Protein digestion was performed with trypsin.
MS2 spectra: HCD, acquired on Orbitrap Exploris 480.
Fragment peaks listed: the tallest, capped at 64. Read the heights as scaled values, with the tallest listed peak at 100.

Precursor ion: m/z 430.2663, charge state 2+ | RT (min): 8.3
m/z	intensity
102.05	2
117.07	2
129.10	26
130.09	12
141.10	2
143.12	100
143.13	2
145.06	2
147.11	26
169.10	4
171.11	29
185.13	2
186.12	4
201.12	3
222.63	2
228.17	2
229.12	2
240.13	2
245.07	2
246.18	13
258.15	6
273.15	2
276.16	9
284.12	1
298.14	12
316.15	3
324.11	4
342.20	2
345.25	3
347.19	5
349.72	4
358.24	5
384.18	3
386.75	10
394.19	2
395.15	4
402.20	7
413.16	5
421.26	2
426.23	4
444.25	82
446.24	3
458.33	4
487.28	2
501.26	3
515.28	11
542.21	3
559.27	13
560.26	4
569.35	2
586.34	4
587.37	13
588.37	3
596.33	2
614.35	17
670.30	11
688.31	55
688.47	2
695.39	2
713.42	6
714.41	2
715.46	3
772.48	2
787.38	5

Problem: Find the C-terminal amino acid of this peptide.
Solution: That is lysine (K).

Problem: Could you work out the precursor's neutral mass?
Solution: By the relation M = (m/z − 1.00728) × 2, M is 858.518 Da.

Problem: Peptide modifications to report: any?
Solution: No modifications to list.

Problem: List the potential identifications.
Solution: SGKEIVVK 99%

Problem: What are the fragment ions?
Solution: 147.11 -> y1, 246.18 -> y2, 345.25 -> y3, 458.33 -> y4, 587.37 -> y5, 358.24 -> y6++, 772.48 -> y7, 386.75 -> y7++, 145.06 -> b2, 273.15 -> b3, 402.20 -> b4, 515.28 -> b5, 258.15 -> b5++, 614.35 -> b6, 713.42 -> b7, 129.10 -> y1-H2O, 130.09 -> y1-NH3, 228.17 -> y2-H2O, 349.72 -> y6-NH3++, 384.18 -> b4-H2O, 596.33 -> b6-H2O, 117.07 -> a2, 487.28 -> a5, 421.26 -> precursor-H2O++, 342.20 -> int EIV, 102.05 -> imm E
Looks chimeric with: AVEDPAEK, 2+, precursor 429.71. Ions: 171.11 -> b2, 276.16 -> y2, 347.19 -> y3, 444.25 -> y4, 559.27 -> y5, 688.31 -> y6, 787.38 -> y7